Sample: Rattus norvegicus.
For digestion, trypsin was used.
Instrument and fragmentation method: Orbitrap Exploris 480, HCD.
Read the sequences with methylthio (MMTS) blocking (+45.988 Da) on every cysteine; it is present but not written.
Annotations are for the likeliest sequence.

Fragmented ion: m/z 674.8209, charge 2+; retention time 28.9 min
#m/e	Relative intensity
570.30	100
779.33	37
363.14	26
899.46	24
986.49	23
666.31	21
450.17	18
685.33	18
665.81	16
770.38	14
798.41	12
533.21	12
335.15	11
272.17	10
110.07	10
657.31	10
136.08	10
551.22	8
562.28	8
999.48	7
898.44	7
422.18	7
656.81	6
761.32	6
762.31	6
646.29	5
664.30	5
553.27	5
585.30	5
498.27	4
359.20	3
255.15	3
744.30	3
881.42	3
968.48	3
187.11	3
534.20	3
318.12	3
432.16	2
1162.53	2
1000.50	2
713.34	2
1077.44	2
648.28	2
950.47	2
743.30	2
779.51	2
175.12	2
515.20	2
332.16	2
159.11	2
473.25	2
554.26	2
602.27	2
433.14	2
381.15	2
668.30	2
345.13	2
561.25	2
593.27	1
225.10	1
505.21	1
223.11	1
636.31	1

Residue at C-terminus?
The residue is arginine (R).

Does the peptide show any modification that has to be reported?
Yes, the peptide bears cyclisation to pyroglutamate on the N-terminus.

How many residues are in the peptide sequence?
12 residues.

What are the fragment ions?
175.12 y1
272.17 y2
359.20 y3
473.25 y4
570.30 y5
685.33 y6
798.41 y7
899.46 y8
986.49 y9
562.28 y10^2
363.14 b3
450.17 b4
551.22 b5
664.30 b6
779.33 b7
255.15 y2-17
553.27 y5-17
668.30 y6-17
968.48 y9-18
345.13 b3-18
432.16 b4-18
433.14 b4-17
533.21 b5-18
646.29 b6-18
761.32 b7-18
762.31 b7-17
335.15 a3
422.18 a4
636.31 a6
665.81 p-18^2
666.31 p-17^2
225.10 internal-HS
110.07 imm. H

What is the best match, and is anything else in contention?
(pyro)-QNHSTLDPNSPR
Match probability: 99%
Probably co-isolated: VSYTQGQSPEPR [z=2] - b2 187.11, y4 498.27, y5 585.30, y7 770.38, y8 898.44